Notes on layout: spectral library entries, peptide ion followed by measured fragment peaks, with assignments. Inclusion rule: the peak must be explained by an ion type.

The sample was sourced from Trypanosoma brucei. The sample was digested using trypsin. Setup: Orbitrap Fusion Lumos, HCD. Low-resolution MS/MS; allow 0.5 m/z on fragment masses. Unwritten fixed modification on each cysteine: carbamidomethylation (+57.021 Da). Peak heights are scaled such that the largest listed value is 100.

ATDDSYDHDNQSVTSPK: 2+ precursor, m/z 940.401
<pre>
244.15 | 100 "y2"
931.72 | 46 "precursor-18^2"
331.23 | 45 "y3"
1227.65 | 32 "y11"
739.64 | 31 "y13^2"
432.25 | 30 "y4"
797.08 | 29 "y14^2"
975.48 | 25 "y9"
1112.61 | 21 "y10"
860.53 | 21 "y8"
1020.41 | 20 "b9"
226.13 | 19 "y2-18"
618.33 | 17 "y6"
854.60 | 17 "y15^2"
1531.72 | 16 "b14-18"
556.81 | 15 "y10^2"
1262.52 | 15 "b11"
1331.57 | 15 "b12-18"
1430.65 | 14 "b13-18"
696.02 | 14 "y12^2"
1618.75 | 14 "b15-18"
1113.60 | 13 "y10+i"
1228.61 | 13 "y11+i"
877.33 | 13 "a8"
1636.71 | 13 "b15"
1637.71 | 13 "b15+i"
1263.53 | 12 "b11+i"
1349.57 | 12 "b12"
531.38 | 11 "y5"
1448.63 | 11 "b13"
490.25 | 11 "b5"
976.48 | 10 "y9+i"
614.60 | 10 "y11^2"
1021.43 | 10 "b9+i"
403.17 | 9 "b4"
433.27 | 9 "y4+i"
1431.64 | 9 "b13-18+i"
1390.69 | 9 "y12"
1549.68 | 8 "b14"
768.30 | 8 "b7"
</pre>
Confidence in the match: almost certain

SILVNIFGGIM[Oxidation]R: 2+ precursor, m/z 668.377
<pre>
201.16 | 100 "b2"
173.13 | 92 "a2"
314.22 | 72 "b3"
696.42 | 66 "y6"
923.54 | 64 "y8"
549.36 | 39 "y5"
120.14 | 30 "immonium F"
924.51 | 29 "y8+i"
1022.57 | 26 "y9"
175.20 | 26 "y1"
697.39 | 23 "y6+i"
809.52 | 22 "y7"
1023.56 | 19 "y9+i"
413.26 | 18 "b4"
1135.70 | 15 "y10"
510.35 | 13 "b5-17"
527.36 | 12 "b5"
</pre>
Confidence in the match: almost certain

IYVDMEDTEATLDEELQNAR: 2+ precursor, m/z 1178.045
<pre>
1188.67 | 100 "y10"
1259.70 | 91 "y11"
277.16 | 90 "b2"
974.57 | 68 "y8"
249.17 | 65 "a2"
1260.74 | 60 "y11+i"
859.51 | 58 "y7"
1087.58 | 56 "y9"
1604.82 | 53 "y14"
1388.78 | 51 "y12"
1189.67 | 50 "y10+i"
1489.82 | 49 "y13"
1605.85 | 47 "y14+i"
1490.80 | 44 "y13+i"
1088.61 | 41 "y9+i"
601.43 | 39 "y5"
360.16 | 37 "y3"
491.29 | 36 "b4"
1733.90 | 35 "y15"
488.30 | 30 "y4"
1734.93 | 29 "y15+i"
975.56 | 26 "y8+i"
1389.73 | 25 "y12+i"
376.18 | 24 "b3"
730.45 | 23 "y6"
175.13 | 21 "y1"
860.47 | 20 "y7+i"
1865.99 | 18 "y16+i"
1980.01 | 17 "y17"
1864.93 | 16 "y16"
1716.88 | 15 "y15-17"
342.22 | 14 "y3-18"
731.45 | 14 "y6+i"
246.21 | 13 "y2"
1587.85 | 13 "y14-17"
1715.90 | 13 "y15-18"
602.29 | 12 "y5+i"
1472.81 | 12 "y13-17"
</pre>
Confidence in the match: almost certain